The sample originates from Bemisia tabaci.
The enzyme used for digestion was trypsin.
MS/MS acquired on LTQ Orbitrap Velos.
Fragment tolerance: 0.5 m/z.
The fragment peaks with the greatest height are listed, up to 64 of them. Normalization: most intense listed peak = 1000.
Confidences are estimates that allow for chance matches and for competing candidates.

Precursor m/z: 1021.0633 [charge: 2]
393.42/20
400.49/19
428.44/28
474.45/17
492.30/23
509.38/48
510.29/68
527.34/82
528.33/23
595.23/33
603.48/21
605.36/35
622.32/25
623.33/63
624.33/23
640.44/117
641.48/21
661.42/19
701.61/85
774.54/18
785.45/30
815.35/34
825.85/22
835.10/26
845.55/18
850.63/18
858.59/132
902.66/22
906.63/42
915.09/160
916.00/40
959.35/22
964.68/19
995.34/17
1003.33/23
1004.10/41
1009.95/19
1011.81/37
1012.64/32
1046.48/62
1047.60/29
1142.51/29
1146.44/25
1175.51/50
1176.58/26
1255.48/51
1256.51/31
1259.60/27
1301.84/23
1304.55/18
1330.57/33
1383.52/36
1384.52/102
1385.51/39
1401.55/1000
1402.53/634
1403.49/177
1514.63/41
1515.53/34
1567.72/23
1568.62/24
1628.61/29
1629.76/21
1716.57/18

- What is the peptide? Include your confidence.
  #1 IVISNIPEESNNKETLLK | 0.99

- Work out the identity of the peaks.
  {"1401.55": "y12", "1402.53": "y12 iso1", "915.09": "y16++", "858.59": "y15++", "640.44": "b6", "1384.52": "y12-NH3", "701.61": "y12++", "527.34": "b5", "510.29": "b5-NH3", "623.33": "b6-NH3", "1046.48": "y9", "1175.51": "y10", "509.38": "b5-H2O", "1514.63": "y13", "1385.51": "y12-NH3 iso1", "1383.52": "y12-H2O", "1515.53": "y13 iso1", "1628.61": "y14", "1047.60": "y9 iso1", "1176.58": "y10 iso1", "622.32": "b6-H2O", "1568.62": "b14 iso1", "1567.72": "b14", "624.33": "b6-NH3 iso1", "528.33": "b5 iso1", "959.35": "y8", "641.48": "b6 iso1", "1629.76": "y14 iso1", "845.55": "y7"}

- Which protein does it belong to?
  RRM domain-containing protein (BEMITA_LOCUS11264, A0A9P0F7E3), residues 190 to 207.

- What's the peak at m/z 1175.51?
  m/z 1175.51 is labelled y10, which refers to the last 10 residues (ESNNKETLLK), charge 1+.